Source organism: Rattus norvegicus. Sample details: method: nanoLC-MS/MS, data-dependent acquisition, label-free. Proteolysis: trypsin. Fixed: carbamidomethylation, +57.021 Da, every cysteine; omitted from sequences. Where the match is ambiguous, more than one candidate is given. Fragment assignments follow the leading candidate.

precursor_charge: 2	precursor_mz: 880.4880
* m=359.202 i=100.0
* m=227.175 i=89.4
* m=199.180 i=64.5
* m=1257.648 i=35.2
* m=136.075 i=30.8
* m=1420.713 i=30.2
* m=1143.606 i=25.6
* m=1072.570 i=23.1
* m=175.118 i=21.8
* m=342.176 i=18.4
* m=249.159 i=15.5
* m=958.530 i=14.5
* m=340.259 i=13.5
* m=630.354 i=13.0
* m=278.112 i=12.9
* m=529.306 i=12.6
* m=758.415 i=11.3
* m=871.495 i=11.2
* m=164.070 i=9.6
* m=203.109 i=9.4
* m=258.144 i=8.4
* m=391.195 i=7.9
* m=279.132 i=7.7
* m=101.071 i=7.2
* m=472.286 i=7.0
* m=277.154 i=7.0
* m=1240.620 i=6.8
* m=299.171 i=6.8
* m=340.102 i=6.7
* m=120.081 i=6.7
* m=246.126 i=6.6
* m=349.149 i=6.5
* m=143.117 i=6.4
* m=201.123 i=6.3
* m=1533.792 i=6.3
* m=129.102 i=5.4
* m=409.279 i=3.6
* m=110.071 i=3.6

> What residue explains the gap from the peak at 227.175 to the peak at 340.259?
Observed 113.084, residue mass 113.084, matched to leucine or isoleucine (L/I).

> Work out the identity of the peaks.
101.071 -> Q immonium; 136.075 -> Y immonium; 175.118 -> y1; 199.180 -> a2; 201.123 -> int. SL; 227.175 -> b2; 249.159 -> int. IY-CO; 277.154 -> int. IY; 278.112 -> int. YN; 340.259 -> b3; 342.176 -> y3-NH3; 349.149 -> int. YNA; 359.202 -> y3; 391.195 -> int. IYN; 472.286 -> y4; 529.306 -> y5; 630.354 -> y6; 758.415 -> y7; 871.495 -> y8; 958.530 -> y9; 1072.570 -> y10; 1143.606 -> y11; 1240.620 -> y12-NH3; 1257.648 -> y12; 1420.713 -> y13; 1533.792 -> y14

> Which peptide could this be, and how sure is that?
LLIYNANSLQTGIPSR
Match confidence: confident

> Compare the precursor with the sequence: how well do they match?
Calculated m/z 880.4887 implies an error of -0.8 ppm.

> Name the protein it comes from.
Ig-like domain-containing protein (A0ABK0L6E8), residues 49 to 64; the same sequence is also encoded elsewhere (other genes: 3).

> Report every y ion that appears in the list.
y1, y3, y4, y5, y6, y7, y8, y9, y10, y11, y12, y13 and y14.

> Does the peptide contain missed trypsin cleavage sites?
No missed cleavages.